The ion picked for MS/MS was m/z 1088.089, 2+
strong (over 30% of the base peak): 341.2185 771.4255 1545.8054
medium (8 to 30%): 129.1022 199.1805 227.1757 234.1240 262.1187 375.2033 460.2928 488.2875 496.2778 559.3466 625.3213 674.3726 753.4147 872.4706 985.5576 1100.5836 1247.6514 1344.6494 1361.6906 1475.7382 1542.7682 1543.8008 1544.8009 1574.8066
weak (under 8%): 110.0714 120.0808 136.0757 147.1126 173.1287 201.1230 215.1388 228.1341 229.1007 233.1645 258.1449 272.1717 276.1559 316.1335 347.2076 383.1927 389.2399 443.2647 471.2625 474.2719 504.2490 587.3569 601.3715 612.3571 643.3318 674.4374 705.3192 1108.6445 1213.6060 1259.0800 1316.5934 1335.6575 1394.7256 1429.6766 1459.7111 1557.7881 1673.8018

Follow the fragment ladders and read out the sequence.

For precursor m/z 1088.089 and charge 2+: neutral mass 2174.163 Da.

y fragments, read from the C-terminus, starting with one water and one proton (19.018):
y1 147.1126: +128.0948 = K
y2 276.1559: +129.0433 = E
y3 389.2399: +113.0840 = L/I
y5 559.3466: +170.1067 = a mass that would fit A + V, or G + L/I
y6 674.3726: +115.0260 = tentatively D
y7 771.4255: +97.0529 = P
y8 872.4706: +101.0451 = T
y9 985.5576: +113.0870 = L/I
y10 1100.5836: +115.0260 = D
y11 1247.6514: +147.0678 = F
y12 1361.6906: +114.0392 = N
y13 1475.7382: +114.0476 = N
y14 1574.8066: +99.0684 = V
How far from the last y ion to MH+? 600.36 = an open gap

Starting from a proton (1.007), the b series reads from the N-terminus:
b2 227.1757: +226.1684 = tentatively L/I + L/I
b3 341.2185: +114.0428 = N
b4 488.2875: +147.0690 = F
b5 601.3715: +113.0840 = L/I

These singly charged ions give only part of the sequence: [226.1684 Da]NFLVNNFDLTP[115.0260 Da][170.1067 Da]LEK. Each L may be isoleucine.

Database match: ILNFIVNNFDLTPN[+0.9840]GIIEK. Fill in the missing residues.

226.1684: IL, 226.168 by calculation
115.0260: N[+0.9840], 115.027 by calculation
170.1067: GI, 170.106 by calculation
Peptide mass: 2174.162 Da (calculated).

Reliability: very high
Assignments: imm(F) = 120.08; y1-H2O+ = 129.10; y1+ = 147.11; a2+ = 199.18; internal LT = 215.14; b2+ = 227.18; internal LN = 228.13; internal NF-CO = 234.12; y2-H2O+ = 258.14; internal NF = 262.12; y2+ = 276.16; b3+ = 341.22; internal LNF = 375.20; internal PN[+0.9840]GI = 383.19; y3+ = 389.24; a4+ = 460.29; b4-NH3+ = 471.26; internal NFIV = 474.27; b4+ = 488.29; internal PN[+0.9840]GII = 496.28; y5+ = 559.35; b5+ = 601.37; internal PN[+0.9840]GIIE = 625.32; y6+ = 674.37; y7-H2O+ = 753.41; y7+ = 771.43; y8+ = 872.47; y9+ = 985.56; y10+ = 1100.58; y11+ = 1247.65; y12+ = 1361.69; y13+ = 1475.74; y14-NH3+ = 1557.79; y14+ = 1574.81